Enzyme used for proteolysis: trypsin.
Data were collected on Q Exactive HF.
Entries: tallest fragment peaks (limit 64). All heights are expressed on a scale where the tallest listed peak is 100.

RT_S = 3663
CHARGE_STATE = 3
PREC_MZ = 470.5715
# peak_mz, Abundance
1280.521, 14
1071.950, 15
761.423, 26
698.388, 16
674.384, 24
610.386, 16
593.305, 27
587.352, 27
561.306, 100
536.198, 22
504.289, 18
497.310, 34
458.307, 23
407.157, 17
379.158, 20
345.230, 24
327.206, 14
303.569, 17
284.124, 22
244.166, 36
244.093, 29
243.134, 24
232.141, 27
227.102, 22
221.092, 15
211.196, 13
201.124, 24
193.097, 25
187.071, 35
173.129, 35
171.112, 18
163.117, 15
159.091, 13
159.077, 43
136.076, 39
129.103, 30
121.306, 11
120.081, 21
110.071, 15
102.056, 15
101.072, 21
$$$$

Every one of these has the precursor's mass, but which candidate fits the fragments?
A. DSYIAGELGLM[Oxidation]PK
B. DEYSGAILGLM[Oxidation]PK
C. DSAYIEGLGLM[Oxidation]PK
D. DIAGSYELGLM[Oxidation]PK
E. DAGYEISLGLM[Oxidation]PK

E, peptide DAGYEISLGLM[Oxidation]PK.

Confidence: 99%
Peak identities:
mz,ion
561.306,y_5
159.077,a_2
136.076,imm. Y
244.166,y_2
187.071,b_2
497.310,y_5-CH4SO
129.103,y_1-H2O
244.093,b_3
761.423,y_7
674.384,y_6
536.198,b_5
379.158,a_4
504.289,y_4
407.157,b_4
102.056,imm. E